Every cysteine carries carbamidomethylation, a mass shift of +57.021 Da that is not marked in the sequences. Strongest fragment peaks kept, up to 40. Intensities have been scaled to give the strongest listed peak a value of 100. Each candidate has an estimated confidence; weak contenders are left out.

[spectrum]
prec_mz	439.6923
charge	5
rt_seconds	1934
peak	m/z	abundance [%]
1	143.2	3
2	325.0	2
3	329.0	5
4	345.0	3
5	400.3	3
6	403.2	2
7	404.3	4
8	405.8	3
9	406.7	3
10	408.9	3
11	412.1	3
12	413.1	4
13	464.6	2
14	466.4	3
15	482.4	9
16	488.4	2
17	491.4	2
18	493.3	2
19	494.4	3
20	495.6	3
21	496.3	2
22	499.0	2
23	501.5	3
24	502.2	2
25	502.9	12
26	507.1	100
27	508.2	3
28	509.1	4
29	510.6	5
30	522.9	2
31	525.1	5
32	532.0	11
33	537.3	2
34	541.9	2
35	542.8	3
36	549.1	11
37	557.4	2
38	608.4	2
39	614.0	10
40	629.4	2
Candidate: AVGKNKRLSKGKKGIKKRVV (strong, 90%)
Monoisotopic mass: 2193.4274 Da; Precursor mass error: -1.0 ppm; Bonds covered: 4 of 19; Measured neutral mass: 2193.425 Da
Interpreted peaks: 501.5 -> y4 | 629.4 -> y5 | 614.0 -> y16^3 | 541.9 -> b10^2 | 143.2 -> a2

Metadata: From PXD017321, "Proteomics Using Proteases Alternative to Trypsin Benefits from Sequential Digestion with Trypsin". Origin (species): Schizosaccharomyces pombe OY26. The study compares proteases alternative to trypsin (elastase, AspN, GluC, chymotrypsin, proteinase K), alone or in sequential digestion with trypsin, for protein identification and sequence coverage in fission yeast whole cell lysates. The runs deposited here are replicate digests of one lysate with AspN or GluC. Conditions of this sample: strain: oy26; material: whole cell lysate; extract: in-gel digest with AspN. The enzyme used for digestion was Asp-N. Run on LTQ Orbitrap Elite, fragmented with CID. MS2 resolution: low (0.5 m/z tolerance).